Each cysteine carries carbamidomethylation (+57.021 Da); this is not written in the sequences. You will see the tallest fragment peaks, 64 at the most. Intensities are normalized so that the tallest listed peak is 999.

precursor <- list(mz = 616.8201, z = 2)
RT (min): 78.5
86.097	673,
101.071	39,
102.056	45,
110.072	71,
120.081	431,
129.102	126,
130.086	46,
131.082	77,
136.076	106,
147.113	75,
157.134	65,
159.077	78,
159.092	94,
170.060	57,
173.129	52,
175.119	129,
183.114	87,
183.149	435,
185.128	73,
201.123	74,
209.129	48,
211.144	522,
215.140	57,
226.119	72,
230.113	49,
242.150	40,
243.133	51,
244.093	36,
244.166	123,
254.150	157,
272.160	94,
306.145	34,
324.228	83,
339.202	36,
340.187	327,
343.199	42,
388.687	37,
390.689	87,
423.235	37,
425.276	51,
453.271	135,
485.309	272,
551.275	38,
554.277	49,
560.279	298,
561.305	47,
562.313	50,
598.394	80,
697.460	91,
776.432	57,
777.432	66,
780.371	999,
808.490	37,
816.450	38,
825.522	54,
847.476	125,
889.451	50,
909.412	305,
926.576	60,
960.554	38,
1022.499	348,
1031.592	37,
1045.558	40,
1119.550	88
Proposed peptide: LPLEPEMFTR [very strong]
Formula: C56H89N13O16S
Monoisotopic mass: 1231.6271 Da
Precursor error: -1.2 ppm
Intensity explained: 63%
Bond coverage: 7 of 9
Precursor neutral mass: 1231.626 Da
Residues the ladder does not order: P5-E6, F8-T9
Interpreted peaks:
175.119  y1
423.235  y3
554.277  y4
780.371  y6
390.689  y6²⁺
909.412  y7
1022.499  y8
1119.550  y9
560.279  y9²⁺
211.144  b2
324.228  b3
453.271  b4
551.275  y9-H2O²⁺
183.149  a2
425.276  a4
215.140  internal LE-CO
243.133  internal LE
340.187  internal PLE
86.097  L/I immonium
102.056  E immonium
120.081  F immonium

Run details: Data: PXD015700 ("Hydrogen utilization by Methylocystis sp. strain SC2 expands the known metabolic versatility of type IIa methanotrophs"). Sample: Methylocystis hydrogenophila. Sample conditions: strain: SC2; material: cells. Proteins were cut into peptides with trypsin. Acquisition instrument: Q Exactive.